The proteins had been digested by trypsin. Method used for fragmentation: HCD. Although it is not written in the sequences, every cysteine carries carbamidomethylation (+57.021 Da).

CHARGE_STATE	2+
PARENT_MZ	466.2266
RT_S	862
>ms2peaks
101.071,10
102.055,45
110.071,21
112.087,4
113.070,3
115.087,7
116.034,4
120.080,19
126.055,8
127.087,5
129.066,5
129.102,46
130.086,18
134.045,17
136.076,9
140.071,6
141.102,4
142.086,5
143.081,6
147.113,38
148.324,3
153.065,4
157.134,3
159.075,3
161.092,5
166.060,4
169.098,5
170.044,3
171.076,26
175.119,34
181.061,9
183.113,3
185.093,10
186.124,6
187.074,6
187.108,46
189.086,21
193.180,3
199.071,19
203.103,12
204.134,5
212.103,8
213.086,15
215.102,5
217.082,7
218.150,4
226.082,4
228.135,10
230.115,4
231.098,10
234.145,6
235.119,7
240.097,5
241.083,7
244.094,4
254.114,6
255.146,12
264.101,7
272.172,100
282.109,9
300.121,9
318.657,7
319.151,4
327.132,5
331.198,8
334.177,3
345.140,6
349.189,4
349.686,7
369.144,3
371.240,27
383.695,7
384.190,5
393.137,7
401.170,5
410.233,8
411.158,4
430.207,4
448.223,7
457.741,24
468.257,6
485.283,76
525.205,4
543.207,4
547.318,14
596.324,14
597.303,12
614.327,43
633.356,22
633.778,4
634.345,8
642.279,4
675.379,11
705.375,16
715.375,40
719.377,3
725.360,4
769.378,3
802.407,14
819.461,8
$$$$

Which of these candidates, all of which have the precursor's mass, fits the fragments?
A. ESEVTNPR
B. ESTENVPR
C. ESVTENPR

B

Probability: 0.99
Identified fragments: y1 175.119; y2 272.172; y3 371.240; y4 485.283; y5 614.327; y6 715.375; y7 802.407; b2 217.082; y2-17 255.146; y4-17 468.257; y5-17 597.303; y6-18(2+) 349.189; b2-18 199.071; b3-18 300.121; b5-18 543.207; b6-18 642.279; a1 102.055; a2 189.086; int. TE-28 203.103; int. TE-18 213.086; int. EN-18 226.082; int. TE 231.098; int. EN 244.094; int. TEN-18 327.132; int. TEN 345.140; imm. R-17 112.087